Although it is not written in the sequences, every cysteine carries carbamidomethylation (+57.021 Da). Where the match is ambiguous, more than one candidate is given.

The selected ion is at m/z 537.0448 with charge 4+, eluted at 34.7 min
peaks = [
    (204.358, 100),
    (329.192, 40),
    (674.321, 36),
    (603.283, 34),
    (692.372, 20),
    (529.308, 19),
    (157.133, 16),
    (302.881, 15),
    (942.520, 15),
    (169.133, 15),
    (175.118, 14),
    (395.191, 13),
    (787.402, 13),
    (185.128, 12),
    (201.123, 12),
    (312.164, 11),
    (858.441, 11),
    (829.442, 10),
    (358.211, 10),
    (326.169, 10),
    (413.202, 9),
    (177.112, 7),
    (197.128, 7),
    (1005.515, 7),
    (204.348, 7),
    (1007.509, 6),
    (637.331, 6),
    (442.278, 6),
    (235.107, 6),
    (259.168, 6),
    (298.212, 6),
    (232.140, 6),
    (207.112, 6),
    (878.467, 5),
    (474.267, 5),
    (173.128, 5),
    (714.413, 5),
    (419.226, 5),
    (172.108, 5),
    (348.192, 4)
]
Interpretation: DLDKPFLLPVESVYSIPGR
Confidence: 99%
Alternative assignments: nothing close
Modified residues: none | Matched intensity: 35% | Backbone bonds with an ion: 10 of 18 | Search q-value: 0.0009 | Protein: Elongation factor Tu, mitochondrial (Tufm, Q8BFR5) | Position in protein: 253-271 | Organism: Mus musculus | Measured neutral mass: 2144.150 Da
Identified fragments: {"175.12": "y1", "232.14": "y2", "329.19": "y3", "442.28": "y4", "529.31": "y5", "692.37": "y6", "878.47": "y8", "1007.51": "y9", "829.44": "b7", "942.52": "b8", "312.16": "y3-NH3", "201.12": "a2", "326.17": "internal PVE", "358.21": "internal PFL", "413.20": "internal PVES"}

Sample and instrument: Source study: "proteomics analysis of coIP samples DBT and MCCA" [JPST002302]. organism=Mus musculus. Protein digestion was performed with trypsin. Fragment spectra were generated by HCD and measured on Q Exactive.